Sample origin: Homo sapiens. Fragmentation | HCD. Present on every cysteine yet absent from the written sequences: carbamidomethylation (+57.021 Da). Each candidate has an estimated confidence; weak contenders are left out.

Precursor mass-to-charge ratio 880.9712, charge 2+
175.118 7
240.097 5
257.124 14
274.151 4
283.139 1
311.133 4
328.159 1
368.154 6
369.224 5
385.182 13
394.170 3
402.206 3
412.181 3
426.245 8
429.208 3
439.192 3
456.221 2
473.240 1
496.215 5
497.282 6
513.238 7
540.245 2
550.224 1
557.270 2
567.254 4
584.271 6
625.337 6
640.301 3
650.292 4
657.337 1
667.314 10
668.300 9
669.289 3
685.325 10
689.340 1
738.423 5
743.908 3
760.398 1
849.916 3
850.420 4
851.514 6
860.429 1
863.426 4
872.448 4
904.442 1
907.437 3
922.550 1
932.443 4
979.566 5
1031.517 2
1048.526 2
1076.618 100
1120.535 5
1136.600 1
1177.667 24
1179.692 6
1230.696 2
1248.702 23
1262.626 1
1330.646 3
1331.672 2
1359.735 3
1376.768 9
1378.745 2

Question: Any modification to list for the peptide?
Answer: Nope.

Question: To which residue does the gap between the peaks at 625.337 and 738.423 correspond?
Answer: The difference is 113.086, which corresponds to leucine or isoleucine (L/I), residue mass 113.084.

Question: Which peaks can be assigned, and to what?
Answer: y1 at 175.12; b3-NH3 at 240.10; b3 at 257.12; QQA internal at 328.16; b4-NH3 at 368.15; y3 at 369.22; b4 at 385.18; y4 at 426.25; QQAT internal at 429.21; QQQA internal at 456.22; b5-NH3 at 496.22; y5 at 497.28; b5 at 513.24; b6-NH3 at 567.25; b6 at 584.27; y6 at 625.34; b7-H2O at 667.31; b7-NH3 at 668.30; b7 at 685.33; y7 at 738.42; y15-H2O^2 at 743.91; y8 at 851.51; y9 at 922.55; y10 at 979.57; y11 at 1076.62; b12 at 1136.60; y12 at 1177.67; y13-H2O at 1230.70; y13 at 1248.70; y14-NH3 at 1359.74; y14 at 1376.77

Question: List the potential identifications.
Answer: AGQQQATPGALLQAGPPR, very strong

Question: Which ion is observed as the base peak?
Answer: The m/z 1076.618 peak is y11, meaning the last 11 residues (PGALLQAGPPR), charge 1+.